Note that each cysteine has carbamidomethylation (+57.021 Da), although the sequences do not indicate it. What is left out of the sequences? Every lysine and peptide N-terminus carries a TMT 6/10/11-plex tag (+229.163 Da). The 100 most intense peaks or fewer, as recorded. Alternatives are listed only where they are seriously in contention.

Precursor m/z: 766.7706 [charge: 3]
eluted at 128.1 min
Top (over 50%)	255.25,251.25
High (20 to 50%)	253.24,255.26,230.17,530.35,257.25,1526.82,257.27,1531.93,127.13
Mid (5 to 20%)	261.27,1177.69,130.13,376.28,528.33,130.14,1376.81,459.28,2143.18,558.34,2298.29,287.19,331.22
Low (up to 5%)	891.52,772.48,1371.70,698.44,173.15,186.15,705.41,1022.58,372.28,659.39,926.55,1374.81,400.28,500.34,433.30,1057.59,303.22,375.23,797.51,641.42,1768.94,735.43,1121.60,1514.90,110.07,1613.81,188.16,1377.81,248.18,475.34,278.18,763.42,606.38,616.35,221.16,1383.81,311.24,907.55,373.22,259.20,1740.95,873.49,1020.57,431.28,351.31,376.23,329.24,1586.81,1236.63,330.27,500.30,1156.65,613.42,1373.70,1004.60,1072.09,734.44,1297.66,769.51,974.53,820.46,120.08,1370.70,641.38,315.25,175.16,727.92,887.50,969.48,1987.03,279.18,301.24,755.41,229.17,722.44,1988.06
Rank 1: TQVFKDFSDLEPGK
P(correct): 0.99
Not ruled out: none
Elemental formula: C97[13C]12H171N20[15N]3O30
Calculated mass: 2297.2876 Da
Intensity explained: 31%
Backbone bonds with an ion: 13 of 13
Source protein: Alpha-1,4 glucan phosphorylase (A0A3Q2CIL7)
Location: 509-522
Peak identities:
120.08	immonium F
127.13	reporter ion
130.13	reporter ion
130.14	reporter ion
230.17	tag ion
303.22	a1
331.22	b1
376.28	y1
431.28	a2
433.30	y2
459.28	b2
530.35	y3
558.34	b3
641.38	y4-H2O
659.39	y4
705.41	b4
755.41	b9-NH3^2
772.48	y5
820.46	b10^2
887.50	y6
974.53	y7
1121.60	y8
1177.69	b6
1236.63	y9
1526.82	b9
1740.95	y11
1768.94	b11
2298.29	p
Likely also present: GLQIGVEMVK (2+, m/z 766.47): b2 400.28, y2 475.34, b3 528.33, y3 606.38, b4 641.42, b5 698.44, y4 735.43, b6 797.51, y6 891.52, b7 926.55, y7 1004.60, b8 1057.59, b9 1156.65

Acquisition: organism=Cyprinodon variegatus. Conditions of this sample: run type: fraction series; material: liver; sex: male; TMT mix: 5 ethinyl estradiol 100 ng/L pools and 5 solvent control (DMSO) pools; time: 7 days exposure. Proteolysis was carried out with trypsin. The data come from LTQ Orbitrap Elite.